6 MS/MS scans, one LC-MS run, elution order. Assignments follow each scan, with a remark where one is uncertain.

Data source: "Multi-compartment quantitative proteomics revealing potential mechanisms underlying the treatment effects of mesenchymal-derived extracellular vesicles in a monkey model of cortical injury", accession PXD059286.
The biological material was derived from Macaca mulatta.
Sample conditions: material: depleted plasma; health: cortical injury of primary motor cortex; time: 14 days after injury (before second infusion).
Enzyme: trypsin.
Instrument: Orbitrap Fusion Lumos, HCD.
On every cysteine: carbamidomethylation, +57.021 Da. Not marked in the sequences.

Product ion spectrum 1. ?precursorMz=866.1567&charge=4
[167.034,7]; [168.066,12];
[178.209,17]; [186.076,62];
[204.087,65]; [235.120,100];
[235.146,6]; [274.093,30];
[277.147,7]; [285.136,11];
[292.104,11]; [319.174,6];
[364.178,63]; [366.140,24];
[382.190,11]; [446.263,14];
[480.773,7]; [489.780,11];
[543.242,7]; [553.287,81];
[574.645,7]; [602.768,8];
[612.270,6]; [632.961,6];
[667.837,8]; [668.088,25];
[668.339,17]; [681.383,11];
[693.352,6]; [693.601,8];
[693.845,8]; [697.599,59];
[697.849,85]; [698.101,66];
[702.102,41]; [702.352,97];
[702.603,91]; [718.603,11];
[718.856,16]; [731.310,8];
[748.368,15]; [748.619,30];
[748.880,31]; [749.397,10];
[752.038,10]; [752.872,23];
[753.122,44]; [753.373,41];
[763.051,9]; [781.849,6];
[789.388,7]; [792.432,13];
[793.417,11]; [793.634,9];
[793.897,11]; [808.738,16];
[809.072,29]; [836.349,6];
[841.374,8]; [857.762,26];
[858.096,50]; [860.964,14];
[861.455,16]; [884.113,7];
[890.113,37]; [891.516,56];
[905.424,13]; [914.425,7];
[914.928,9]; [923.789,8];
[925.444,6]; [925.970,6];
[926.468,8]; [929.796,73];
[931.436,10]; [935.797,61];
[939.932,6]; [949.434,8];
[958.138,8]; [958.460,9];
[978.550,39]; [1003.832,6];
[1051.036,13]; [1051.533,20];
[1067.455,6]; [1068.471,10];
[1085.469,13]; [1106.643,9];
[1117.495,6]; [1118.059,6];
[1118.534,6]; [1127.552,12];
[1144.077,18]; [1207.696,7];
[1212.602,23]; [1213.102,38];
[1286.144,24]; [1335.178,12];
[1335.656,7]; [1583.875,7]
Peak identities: 319.174: y3 +GSR, 553.287: y5 +PH, 277.147: y5²⁺, 681.383: y6 +K, 891.516: y8 +PL, 446.263: y8²⁺, 978.550: y9 +S, 489.780: y9²⁺, 1106.643: y10 +K, 1207.696: y11 +T, 1583.875: y15, 792.432: y15²⁺, 860.964: y16²⁺ +H, 1051.036: y20²⁺, 1144.077: y21²⁺ +W, 763.051: y21³⁺, 1212.602: y22²⁺ +H, 808.738: y22³⁺, 1286.144: y23²⁺ +F, 857.762: y23³⁺, 890.113: y24³⁺ +P, 667.837: y24⁴⁺, 235.120: b2 +HP, 382.190: b3 +F, 1085.469: b9, 543.242: b9²⁺, 914.425: b16²⁺, 480.773: y9-H2O²⁺, 364.178: b3-H2O, 1067.455: b9-H2O, 602.768: b10-H2O²⁺, 841.374: b15-H2O²⁺, 905.424: b16-H2O²⁺, 949.434: b17-NH3²⁺, 1118.059: b20-H2O²⁺, 1118.534: b20-NH3²⁺, 168.066: HexNAc-2H2O oxonium, 186.076: HexNAc-H2O oxonium, 204.087: HexNAc oxonium, 274.093: NeuAc-H2O oxonium, 292.104: NeuAc oxonium, 366.140: HexHexNAc oxonium, 702.102: Y0⁴⁺, 752.872: Y1⁴⁺, 935.797: Y0³⁺, 285.136: int. FH, 702.352: Y0⁴⁺ 13C, 702.603: Y0⁴⁺ 13C2, 753.122: Y1⁴⁺ 13C, 753.373: Y1⁴⁺ 13C2, 809.072: y22³⁺ 13C, 858.096: y23³⁺ 13C, 914.928: b16²⁺ 13C, 1051.533: y20²⁺ 13C, 1213.102: y22²⁺ 13C
Peptide candidates:
- HPFHWGGHEHSSTTTKSPLKPHGSR plus O-linked sugar of composition HexNAc1Hex1NeuAc1 (+656.228 Da), site not determined (probable, 90%)

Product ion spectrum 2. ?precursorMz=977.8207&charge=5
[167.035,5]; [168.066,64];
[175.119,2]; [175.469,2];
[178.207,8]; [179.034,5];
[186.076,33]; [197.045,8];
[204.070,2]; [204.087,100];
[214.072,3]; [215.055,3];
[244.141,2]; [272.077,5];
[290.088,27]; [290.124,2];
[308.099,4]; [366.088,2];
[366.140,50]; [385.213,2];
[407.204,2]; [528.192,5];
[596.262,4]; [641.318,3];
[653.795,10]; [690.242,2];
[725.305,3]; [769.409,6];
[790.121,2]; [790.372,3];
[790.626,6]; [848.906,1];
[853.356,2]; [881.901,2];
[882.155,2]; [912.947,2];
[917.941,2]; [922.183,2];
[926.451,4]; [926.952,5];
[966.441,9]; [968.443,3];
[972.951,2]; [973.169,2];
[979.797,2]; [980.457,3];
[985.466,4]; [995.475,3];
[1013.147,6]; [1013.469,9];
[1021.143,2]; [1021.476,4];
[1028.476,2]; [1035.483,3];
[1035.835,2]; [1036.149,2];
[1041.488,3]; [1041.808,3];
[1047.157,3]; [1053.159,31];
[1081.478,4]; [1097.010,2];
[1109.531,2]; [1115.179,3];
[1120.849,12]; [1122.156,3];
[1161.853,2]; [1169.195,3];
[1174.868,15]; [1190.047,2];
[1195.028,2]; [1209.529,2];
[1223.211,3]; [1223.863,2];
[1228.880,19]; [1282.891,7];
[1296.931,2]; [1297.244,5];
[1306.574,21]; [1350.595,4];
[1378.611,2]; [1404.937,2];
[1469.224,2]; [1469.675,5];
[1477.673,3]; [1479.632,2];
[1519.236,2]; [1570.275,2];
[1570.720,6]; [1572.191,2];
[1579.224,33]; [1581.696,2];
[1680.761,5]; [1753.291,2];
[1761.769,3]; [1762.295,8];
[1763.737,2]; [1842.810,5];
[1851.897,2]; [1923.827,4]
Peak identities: -
Peptide candidates: no confident match

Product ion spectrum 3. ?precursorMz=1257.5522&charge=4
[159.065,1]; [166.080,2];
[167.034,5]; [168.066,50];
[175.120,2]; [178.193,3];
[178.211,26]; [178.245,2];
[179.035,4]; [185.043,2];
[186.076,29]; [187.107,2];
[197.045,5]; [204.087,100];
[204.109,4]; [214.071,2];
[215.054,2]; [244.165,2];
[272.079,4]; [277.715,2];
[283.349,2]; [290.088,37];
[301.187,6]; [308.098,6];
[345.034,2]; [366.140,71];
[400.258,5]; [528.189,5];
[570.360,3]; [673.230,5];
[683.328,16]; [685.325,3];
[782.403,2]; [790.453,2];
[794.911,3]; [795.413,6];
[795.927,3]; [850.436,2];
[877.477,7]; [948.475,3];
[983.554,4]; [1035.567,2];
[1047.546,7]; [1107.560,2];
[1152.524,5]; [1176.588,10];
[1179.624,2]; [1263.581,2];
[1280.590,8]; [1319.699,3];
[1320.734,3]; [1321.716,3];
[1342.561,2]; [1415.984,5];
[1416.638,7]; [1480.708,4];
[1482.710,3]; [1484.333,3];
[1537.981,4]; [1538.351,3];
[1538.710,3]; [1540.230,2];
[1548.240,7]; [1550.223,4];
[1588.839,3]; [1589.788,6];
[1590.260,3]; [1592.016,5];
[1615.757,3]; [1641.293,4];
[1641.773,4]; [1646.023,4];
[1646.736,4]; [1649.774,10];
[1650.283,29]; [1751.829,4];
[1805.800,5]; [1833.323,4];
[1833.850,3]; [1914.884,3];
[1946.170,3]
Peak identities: 244.165: y2 +PK, 301.187: y3 +G, 400.258: y4 +V, 570.360: y6 +GI, 790.453: y8 +GY, 877.477: y9 +S, 1152.524: y11 +CD, 1280.590: y12 +Q, 1480.708: y14 +TV, 948.475: b8, 1047.546: b9 +V, 1176.588: b10 +E, 1263.581: b22²⁺, 1482.710: y27-H2O²⁺, 168.066: HexNAc-2H2O oxonium, 186.076: HexNAc-H2O oxonium, 204.087: HexNAc oxonium, 290.088: NeuGc-H2O oxonium, 308.098: NeuGc oxonium, 366.140: HexHexNAc oxonium, 528.189: Hex2HexNAc oxonium, 1548.240: Y0²⁺, 1649.774: Y1²⁺, 187.107: int. SV, 1650.283: Y1²⁺ 13C
Peptide candidates:
- LSVDKNQYVEPEN(HexNAc4Hex5NeuGc1)VTVQCDSGYGIVGPK via the M+2 peak (probable, 90%)
Theoretical neutral mass: 5024.1637 Da; Bonds covered: 12 of 27; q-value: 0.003

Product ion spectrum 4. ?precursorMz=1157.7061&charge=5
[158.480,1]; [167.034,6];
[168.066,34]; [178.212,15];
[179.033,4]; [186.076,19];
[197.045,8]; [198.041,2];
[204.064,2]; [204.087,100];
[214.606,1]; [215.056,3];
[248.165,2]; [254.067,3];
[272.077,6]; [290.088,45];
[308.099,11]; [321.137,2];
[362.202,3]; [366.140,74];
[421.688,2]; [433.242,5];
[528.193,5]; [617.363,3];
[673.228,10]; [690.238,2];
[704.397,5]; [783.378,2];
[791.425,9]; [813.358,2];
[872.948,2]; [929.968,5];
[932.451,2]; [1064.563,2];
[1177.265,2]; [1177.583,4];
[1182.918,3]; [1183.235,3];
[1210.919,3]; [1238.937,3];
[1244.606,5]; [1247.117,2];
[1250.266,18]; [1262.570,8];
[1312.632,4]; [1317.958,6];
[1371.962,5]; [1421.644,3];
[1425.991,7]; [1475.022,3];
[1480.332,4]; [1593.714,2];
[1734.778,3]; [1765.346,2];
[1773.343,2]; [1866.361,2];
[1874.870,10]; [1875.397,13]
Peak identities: 248.165: y2 +TK, 362.202: y3 +N, 433.242: y4 +A, 617.363: y6 +AL, 704.397: y7 +S, 791.425: y8 +S, 1064.563: y11 +SSV, 932.451: b9, 1262.570: b12 +SQD, 929.968: b17²⁺, 168.066: HexNAc-2H2O oxonium, 186.076: HexNAc-H2O oxonium, 204.087: HexNAc oxonium, 290.088: NeuGc-H2O oxonium, 308.099: NeuGc oxonium, 366.140: HexHexNAc oxonium, 528.193: Hex2HexNAc oxonium, 1250.266: Y1³⁺, 1317.958: Y2³⁺, 1371.962: Y3³⁺, 1425.991: Y4³⁺, 1773.343: Y0²⁺
Peptide candidates:
- VIATGHSHESQDLRVIDFN(HexNAc4Hex5NeuGc2)CTTSSVSSALANTK via the M+2 peak (probable, 90%)
Theoretical neutral mass: 5781.4839 Da; Bonds covered: 10 of 32; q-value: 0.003; Taxon: Macaca mulatta

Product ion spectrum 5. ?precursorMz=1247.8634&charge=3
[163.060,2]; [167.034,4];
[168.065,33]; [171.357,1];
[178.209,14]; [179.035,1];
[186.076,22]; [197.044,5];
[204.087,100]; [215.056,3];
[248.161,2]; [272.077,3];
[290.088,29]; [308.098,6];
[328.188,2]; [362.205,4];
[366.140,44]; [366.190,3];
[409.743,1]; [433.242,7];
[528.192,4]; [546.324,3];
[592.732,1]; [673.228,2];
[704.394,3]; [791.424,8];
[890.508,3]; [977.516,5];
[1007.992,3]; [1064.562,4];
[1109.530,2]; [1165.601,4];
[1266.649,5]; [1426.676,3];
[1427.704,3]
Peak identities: 248.161: y2 +TK, 362.205: y3 +N, 433.242: y4 +A, 546.324: y5 +L, 704.394: y7 +SA, 791.424: y8 +S, 890.508: y9 +V, 977.516: y10 +S, 1064.562: y11 +S, 1165.601: y12 +T, 1266.649: y13 +T, 1426.676: y14 +C, 328.188: b3 +VID, 168.065: HexNAc-2H2O oxonium, 186.076: HexNAc-H2O oxonium, 204.087: HexNAc oxonium, 290.088: NeuGc-H2O oxonium, 308.098: NeuGc oxonium, 366.140: HexHexNAc oxonium, 528.192: Hex2HexNAc oxonium, 1007.992: Y0²⁺, 1109.530: Y1²⁺
Peptide candidates:
- VIDFN(HexNAc3Hex5NeuGc1)CTTSSVSSALANTK (probable, 90%)
Theoretical neutral mass: 3740.5603 Da; Bonds covered: 13 of 18; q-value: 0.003; Taxon: Macaca mulatta

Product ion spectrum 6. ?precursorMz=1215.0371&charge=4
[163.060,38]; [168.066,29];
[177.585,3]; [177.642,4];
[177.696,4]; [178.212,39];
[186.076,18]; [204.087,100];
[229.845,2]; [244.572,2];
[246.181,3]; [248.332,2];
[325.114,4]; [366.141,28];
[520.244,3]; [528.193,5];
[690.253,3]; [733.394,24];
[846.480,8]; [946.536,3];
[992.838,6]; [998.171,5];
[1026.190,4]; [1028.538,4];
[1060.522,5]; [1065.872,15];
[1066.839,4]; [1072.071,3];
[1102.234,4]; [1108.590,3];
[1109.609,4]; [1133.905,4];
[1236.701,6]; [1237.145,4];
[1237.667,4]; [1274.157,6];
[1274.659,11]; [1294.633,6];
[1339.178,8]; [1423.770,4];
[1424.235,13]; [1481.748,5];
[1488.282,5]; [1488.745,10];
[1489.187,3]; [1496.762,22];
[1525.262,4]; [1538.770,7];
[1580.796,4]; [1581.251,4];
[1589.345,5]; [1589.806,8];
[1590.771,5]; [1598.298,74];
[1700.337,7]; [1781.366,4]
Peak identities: 246.181: y2 +VK, 733.394: y6, 846.480: y7 +L, 1108.590: y9 +YV, 1236.701: y10 +K, 1072.071: y18²⁺, 1237.145: y21²⁺ +ESN, 520.244: b5, 168.066: HexNAc-2H2O oxonium, 186.076: HexNAc-H2O oxonium, 204.087: HexNAc oxonium, 366.141: HexHexNAc oxonium, 528.193: Hex2HexNAc oxonium, 998.171: Y0³⁺, 1065.872: Y1³⁺, 1496.762: Y0²⁺, 1598.298: Y1²⁺
Peptide candidates:
- FSDGLESN(HexNAc2Hex9)SSTQFEVKKYVLPNFEVK (probable, 90%)
Theoretical neutral mass: 4856.1207 Da; Bonds covered: 7 of 25; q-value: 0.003